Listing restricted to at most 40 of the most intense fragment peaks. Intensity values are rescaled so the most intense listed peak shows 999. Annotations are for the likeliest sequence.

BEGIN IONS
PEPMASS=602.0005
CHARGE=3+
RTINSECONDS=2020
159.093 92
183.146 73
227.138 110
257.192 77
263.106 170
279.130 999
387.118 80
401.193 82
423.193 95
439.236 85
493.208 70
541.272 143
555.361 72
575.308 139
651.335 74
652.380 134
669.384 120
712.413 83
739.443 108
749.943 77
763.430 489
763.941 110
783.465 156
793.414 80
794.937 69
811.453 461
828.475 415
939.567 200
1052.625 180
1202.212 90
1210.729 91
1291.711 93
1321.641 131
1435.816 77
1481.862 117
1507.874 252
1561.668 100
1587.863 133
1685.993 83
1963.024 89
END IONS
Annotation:
y2: 279.13
b5: 669.38
b7: 811.45
b8: 939.57
b9: 1052.63
b13++: 763.43
b3-NH3: 439.24
b5-NH3: 652.38
b7-H2O: 793.41
b13-H2O: 1507.87
a7: 783.47
imm. W: 159.09
b13++ M+1: 763.94
Proposed peptide: WRLVNAAKIWTSVPY [strong]
Mods: none
Precursor error: -1.9 ppm
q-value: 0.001
Protein: Proprotein convertase subtilisin/kexin type 7 (PCSK7, Q16549)
Species: Homo sapiens
Stretches of unproven order: W1-N5, W10-V13, P14-Y15

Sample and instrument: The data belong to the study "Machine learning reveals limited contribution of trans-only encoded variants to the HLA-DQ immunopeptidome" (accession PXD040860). The sample analysed here came from Homo sapiens. Sample conditions: run type: fraction series; strain: IHW09013; material: HLA-homozygous B lymphoblastoid cells; medium: RPMI with 15% fetal bovine serum and sodium pyruvate; extract: HLA-DQ-bound peptides (SPVL3 antibody affinity eluate); fraction: RP-HPLC fraction 26. Peptides analyzed as is, no protease digest. Spectra were acquired on TripleTOF 5600.